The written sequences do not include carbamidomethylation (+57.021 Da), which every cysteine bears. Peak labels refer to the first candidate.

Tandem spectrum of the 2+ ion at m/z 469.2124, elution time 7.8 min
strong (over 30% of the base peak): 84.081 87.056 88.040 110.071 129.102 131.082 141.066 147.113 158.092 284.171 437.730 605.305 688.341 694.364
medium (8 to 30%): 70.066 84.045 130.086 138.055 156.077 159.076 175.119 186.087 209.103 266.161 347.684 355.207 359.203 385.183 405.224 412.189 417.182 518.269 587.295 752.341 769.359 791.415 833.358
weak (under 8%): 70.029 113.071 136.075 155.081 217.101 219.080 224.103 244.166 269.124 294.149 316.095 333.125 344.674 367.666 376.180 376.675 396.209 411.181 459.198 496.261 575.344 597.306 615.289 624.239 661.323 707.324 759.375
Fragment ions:
147.113	y1
284.171	y2
355.207	y3
518.269	y4
605.305	y5
752.341	y6
376.675	y6++
412.189	y7++
186.087	b2
333.125	b3
129.102	y1-H2O
130.086	y1-NH3
266.161	y2-H2O
587.295	y5-H2O
294.149	y5-H2O++
688.341	y6-CH4SO
344.674	y6-CH4SO++
367.666	y6-H2O++
759.375	y7-CH4SO
269.124	b3-CH4SO
316.095	b3-NH3
87.056	a1
158.092	a2
459.198	internal SYAH
84.081	imm K-NH3
110.071	imm H
136.075	imm Y
Proposed sequence: NAM[+15.9949]SYAHK (high)
Mods: oxidation on M3 | Elemental formula: C39H60N12O13S | Calculated monoisotopic mass: 936.4124 Da | Precursor error: -2.2 ppm | Cleavages seen: 7 of 7 | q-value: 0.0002 | Protein match: Severin,Gelsolin-like protein 2,Gelsolin-like protein 1 (MEDL_30708, A0A8S3SJC9) | Neutral mass: 936.410 Da | Residues the ladder does not order: none
Probably mixed in: M[+15.9949]PPTHPSR [z=2] - y1 175.119, y3 359.203, y4 496.261, y5 597.306, y6 694.364, y7 791.415

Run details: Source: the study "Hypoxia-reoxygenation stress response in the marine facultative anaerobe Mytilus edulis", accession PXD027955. Sample species: Mytilus edulis. The sample: material: digestive gland mitochondria; extract: phosphoprotein enrichment; treatment: hypoxia-reoxygenation (10 min anoxia, 15 min reoxygenation). Digestion protease: trypsin. MS used: Q Exactive.